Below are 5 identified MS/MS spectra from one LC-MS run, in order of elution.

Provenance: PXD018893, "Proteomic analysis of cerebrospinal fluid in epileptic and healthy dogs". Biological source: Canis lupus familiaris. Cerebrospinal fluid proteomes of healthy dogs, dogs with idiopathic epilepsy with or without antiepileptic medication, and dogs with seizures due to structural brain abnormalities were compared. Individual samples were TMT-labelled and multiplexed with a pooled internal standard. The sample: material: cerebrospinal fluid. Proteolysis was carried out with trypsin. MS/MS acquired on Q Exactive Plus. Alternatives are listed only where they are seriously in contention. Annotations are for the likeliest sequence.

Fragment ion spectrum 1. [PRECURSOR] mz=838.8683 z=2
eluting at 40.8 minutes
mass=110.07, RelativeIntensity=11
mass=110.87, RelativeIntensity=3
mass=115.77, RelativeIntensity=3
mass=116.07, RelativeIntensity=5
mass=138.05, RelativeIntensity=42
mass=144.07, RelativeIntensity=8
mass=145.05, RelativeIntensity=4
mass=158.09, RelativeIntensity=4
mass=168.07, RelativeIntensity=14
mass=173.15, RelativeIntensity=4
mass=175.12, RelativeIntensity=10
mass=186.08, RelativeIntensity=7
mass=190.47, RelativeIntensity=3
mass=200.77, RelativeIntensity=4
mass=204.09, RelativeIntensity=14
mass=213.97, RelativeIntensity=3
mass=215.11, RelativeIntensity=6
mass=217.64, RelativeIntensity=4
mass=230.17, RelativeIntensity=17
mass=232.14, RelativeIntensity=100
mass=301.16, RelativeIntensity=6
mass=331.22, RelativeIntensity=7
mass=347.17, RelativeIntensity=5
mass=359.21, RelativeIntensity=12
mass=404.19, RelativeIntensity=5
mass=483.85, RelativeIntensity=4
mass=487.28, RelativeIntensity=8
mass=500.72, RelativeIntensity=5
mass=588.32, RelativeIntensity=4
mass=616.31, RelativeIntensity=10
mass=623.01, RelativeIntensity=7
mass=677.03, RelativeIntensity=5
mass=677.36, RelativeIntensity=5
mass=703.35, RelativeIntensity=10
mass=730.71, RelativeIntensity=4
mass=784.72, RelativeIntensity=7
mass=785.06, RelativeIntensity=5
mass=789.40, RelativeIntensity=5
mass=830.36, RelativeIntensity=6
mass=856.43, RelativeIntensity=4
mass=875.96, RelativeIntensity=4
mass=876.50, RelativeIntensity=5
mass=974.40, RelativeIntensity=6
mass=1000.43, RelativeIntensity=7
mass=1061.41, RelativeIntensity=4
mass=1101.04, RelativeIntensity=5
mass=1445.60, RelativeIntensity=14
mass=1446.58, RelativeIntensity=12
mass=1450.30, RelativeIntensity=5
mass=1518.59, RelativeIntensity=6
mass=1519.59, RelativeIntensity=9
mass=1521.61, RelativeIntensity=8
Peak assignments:
175.12: y1
232.14: y2
347.17: y3
404.19: y4
974.40: y8
359.21: b1
487.28: b2
616.31: b3
703.35: b4
1000.43: b6
500.72: b6²⁺
1445.60: b10
158.09: y1-NH3
215.11: y2-NH3
331.22: a1
588.32: a3
830.36: prec-NH3²⁺
110.07: immonium H
230.17: tag ion
Top candidate: (tmt)-EQESHC(cam)IC(cam)GN(deam)GR
Assignment confidence: 99%
Formula: C62[13C]4H106N21[15N]O25S2
Cleavages seen: 9 of 11
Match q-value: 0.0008
Residues whose order the peaks leave open: H5-C6, I7-C8

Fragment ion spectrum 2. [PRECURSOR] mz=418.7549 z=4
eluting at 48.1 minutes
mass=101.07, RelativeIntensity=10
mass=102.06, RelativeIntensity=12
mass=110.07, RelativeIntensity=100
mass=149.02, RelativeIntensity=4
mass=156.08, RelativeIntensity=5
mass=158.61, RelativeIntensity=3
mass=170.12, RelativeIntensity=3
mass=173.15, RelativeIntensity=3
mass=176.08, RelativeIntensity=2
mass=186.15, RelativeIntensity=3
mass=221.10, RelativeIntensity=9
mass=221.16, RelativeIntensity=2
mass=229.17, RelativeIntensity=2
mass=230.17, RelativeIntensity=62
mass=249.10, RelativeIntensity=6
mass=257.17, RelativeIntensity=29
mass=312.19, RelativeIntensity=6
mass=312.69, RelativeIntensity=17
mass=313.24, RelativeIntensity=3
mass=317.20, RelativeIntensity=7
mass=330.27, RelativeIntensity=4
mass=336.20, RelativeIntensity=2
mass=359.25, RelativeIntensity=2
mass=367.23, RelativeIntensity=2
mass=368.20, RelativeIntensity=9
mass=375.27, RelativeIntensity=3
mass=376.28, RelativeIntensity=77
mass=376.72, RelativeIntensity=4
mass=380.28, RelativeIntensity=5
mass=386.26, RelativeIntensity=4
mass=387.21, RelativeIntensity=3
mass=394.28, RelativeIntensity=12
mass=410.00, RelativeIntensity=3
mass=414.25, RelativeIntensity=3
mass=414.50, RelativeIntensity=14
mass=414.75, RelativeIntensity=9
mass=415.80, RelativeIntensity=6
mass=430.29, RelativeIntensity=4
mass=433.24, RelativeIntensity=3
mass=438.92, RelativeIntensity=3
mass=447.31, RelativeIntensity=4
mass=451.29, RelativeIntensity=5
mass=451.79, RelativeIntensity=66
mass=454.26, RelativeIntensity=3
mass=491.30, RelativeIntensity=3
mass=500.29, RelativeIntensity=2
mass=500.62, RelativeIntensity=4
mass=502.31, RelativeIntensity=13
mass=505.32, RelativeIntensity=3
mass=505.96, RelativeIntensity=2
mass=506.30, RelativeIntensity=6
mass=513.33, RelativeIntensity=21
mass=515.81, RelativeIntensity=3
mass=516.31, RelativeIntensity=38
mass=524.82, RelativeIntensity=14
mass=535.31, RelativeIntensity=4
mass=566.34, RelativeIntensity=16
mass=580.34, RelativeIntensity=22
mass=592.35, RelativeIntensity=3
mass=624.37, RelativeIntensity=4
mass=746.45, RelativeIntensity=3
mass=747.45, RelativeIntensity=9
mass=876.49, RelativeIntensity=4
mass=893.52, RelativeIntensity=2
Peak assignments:
376.28: y1
513.33: y2
257.17: y2²⁺
317.20: b1
430.29: b2
394.28: b3²⁺
451.79: b4²⁺
516.31: b5²⁺
580.34: b6²⁺
359.25: y1-NH3
624.37: y3-NH3
312.69: y3-NH3²⁺
376.72: y4-H2O²⁺
414.25: prec-H2O⁴⁺
414.50: prec-NH3⁴⁺
101.07: immonium Q
102.06: immonium E
110.07: immonium H
230.17: tag ion
414.75: prec-NH3⁴⁺ M+1
Top candidate: (tmt)-SLK(tmt)DEQHK(tmt)
Assignment confidence: 99%
Formula: C65[13C]12H129N16[15N]3O21
Cleavages seen: 7 of 7
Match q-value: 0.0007
Residues whose order the peaks leave open: none

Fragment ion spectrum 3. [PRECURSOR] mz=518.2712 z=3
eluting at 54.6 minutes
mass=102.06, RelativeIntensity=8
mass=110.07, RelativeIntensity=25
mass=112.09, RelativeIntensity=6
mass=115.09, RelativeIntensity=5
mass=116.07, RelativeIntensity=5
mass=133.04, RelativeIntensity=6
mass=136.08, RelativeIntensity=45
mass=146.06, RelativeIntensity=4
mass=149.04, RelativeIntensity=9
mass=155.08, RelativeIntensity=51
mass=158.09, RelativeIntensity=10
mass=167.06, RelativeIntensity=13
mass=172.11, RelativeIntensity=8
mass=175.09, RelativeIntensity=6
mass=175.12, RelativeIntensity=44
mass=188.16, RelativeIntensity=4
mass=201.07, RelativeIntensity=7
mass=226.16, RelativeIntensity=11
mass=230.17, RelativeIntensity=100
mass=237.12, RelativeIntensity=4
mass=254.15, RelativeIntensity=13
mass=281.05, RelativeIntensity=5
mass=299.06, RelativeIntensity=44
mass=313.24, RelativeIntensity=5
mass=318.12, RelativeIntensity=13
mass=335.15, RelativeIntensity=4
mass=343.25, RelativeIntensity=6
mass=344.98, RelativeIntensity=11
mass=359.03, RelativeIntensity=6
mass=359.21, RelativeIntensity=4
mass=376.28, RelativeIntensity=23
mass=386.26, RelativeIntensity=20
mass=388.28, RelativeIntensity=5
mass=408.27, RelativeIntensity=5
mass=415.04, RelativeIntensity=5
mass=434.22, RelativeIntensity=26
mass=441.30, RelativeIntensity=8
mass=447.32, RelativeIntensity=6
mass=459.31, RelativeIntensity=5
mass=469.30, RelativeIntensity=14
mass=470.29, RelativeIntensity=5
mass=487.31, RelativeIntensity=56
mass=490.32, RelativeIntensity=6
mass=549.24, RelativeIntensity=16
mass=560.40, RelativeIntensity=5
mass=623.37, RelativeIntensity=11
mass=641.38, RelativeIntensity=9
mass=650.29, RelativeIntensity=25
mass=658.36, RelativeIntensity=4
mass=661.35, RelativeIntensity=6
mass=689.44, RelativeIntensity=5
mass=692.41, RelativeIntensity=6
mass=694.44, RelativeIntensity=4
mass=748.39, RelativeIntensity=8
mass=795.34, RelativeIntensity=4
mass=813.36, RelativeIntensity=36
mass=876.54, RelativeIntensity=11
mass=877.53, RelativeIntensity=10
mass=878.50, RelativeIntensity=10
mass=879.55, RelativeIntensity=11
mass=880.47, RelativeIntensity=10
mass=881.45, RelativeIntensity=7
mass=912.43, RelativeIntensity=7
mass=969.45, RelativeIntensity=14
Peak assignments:
175.12: y1
335.15: y2
434.22: y3
549.24: y4
650.29: y5
813.36: y6
912.43: y7
969.45: y8
487.31: b2
641.38: b4
158.09: y1-NH3
318.12: y2-NH3
795.34: y6-H2O
469.30: b2-H2O
623.37: b4-H2O
102.06: a1
459.31: a2
254.15: int(PGV)
112.09: immonium R-NH3
133.04: immonium C(cam)
136.08: immonium Y
230.17: tag ion
Top candidate: EK(tmt)PGVYTDVC(cam)R
Assignment confidence: 99%
Formula: C64[13C]4H110N17[15N]O21S
Cleavages seen: 9 of 10
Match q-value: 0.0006
Residues whose order the peaks leave open: E1-K2

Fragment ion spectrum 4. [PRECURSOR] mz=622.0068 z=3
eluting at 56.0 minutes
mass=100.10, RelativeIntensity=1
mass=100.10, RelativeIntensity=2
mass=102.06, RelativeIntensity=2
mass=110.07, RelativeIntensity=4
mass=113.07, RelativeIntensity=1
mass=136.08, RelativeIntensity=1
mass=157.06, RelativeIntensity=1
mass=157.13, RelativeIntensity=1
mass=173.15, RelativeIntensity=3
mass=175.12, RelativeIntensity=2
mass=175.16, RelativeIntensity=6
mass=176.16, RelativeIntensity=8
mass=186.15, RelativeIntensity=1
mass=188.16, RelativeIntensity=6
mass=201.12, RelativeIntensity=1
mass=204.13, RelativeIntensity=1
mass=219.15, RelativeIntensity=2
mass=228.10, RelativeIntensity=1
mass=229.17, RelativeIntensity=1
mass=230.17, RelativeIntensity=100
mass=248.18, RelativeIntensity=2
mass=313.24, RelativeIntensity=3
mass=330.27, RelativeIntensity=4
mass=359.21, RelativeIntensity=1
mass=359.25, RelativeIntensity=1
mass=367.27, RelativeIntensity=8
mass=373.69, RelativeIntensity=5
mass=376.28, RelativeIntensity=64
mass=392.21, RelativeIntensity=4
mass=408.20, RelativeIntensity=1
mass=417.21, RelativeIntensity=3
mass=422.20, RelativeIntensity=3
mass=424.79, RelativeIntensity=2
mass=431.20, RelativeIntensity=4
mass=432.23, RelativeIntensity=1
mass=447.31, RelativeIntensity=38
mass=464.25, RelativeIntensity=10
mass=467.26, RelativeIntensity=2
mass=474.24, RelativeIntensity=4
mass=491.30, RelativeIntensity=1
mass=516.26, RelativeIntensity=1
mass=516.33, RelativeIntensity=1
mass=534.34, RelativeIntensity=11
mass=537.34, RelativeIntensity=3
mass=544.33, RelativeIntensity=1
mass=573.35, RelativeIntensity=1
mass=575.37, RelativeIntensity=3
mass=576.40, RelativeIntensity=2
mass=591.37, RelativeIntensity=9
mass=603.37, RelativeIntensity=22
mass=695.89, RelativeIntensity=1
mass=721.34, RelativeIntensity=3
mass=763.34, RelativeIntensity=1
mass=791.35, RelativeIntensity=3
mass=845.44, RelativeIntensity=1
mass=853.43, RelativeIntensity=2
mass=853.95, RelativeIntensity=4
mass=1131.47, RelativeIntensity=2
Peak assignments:
376.28: y1
367.27: y2²⁺
424.79: y3²⁺
537.34: y5²⁺
695.89: y8²⁺
359.21: b1
474.24: b2
791.35: b5
1131.47: b8
359.25: y1-NH3
102.06: immonium E
230.17: tag ion
Top candidate: (tmt)-EDMGEPQN(deam)K(tmt)K(tmt)
Assignment confidence: 95%
Formula: C71[13C]12H137N16[15N]3O26S
Cleavages seen: 6 of 9
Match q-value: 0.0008
Residues whose order the peaks leave open: M3-E5, P6-Q7

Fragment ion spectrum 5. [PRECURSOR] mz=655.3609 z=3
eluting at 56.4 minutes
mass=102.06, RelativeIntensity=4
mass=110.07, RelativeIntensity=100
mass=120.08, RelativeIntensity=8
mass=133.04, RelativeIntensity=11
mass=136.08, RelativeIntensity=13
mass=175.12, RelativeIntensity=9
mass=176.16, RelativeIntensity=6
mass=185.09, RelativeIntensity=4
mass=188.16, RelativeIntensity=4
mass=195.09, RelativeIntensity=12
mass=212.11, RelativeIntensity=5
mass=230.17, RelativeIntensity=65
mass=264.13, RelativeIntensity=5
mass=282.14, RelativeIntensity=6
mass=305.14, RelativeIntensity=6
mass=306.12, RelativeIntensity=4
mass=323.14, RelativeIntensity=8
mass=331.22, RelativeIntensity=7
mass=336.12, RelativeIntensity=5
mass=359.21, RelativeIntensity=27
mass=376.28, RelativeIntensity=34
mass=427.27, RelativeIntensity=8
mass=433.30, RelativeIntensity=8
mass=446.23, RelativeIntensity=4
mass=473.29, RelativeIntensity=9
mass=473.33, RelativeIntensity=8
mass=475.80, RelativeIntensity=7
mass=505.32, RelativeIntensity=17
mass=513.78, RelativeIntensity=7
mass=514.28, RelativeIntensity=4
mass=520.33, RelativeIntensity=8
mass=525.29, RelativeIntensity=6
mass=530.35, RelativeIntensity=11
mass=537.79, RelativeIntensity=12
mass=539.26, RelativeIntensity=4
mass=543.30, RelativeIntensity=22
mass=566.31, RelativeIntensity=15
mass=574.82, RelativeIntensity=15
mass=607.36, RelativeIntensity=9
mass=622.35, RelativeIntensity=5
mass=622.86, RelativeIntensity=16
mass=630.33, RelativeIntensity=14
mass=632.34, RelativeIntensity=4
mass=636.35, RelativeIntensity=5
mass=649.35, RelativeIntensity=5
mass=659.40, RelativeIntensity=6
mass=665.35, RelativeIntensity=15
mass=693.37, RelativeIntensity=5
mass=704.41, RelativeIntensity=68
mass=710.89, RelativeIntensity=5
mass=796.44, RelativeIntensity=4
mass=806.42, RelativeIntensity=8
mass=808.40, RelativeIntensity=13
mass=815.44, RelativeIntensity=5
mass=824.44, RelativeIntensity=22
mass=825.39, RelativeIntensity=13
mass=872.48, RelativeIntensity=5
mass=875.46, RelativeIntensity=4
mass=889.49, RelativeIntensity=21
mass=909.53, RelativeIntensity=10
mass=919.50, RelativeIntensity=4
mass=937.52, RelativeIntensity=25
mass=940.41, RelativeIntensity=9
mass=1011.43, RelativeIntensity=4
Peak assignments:
376.28: y1
433.30: y2
520.33: y3
607.36: y4
704.41: y5
889.49: y7
513.78: y8²⁺
710.89: y12²⁺
359.21: b1
543.30: b3
824.44: b6
937.52: b7
537.79: b8²⁺
566.31: b9²⁺
630.33: b10²⁺
815.44: y6-NH3
525.29: b3-H2O
806.42: b6-H2O
919.50: b7-H2O
331.22: a1
796.44: a6
909.53: a7
649.35: prec-NH3³⁺
185.09: int(PS)
195.09: int(HG)
264.13: int(PSP-H2O)
282.14: int(PSP)
323.14: int(HGQ)
102.06: immonium E
110.07: immonium H
230.17: tag ion
Top candidate: (tmt)-EPSPPSIHGQPSSGK(tmt) isolated at M+1
Assignment confidence: 99%
Formula: C80[13C]8H141N21[15N]2O27
Cleavages seen: 11 of 14
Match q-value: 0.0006
Residues whose order the peaks leave open: P2-S3, P4-S6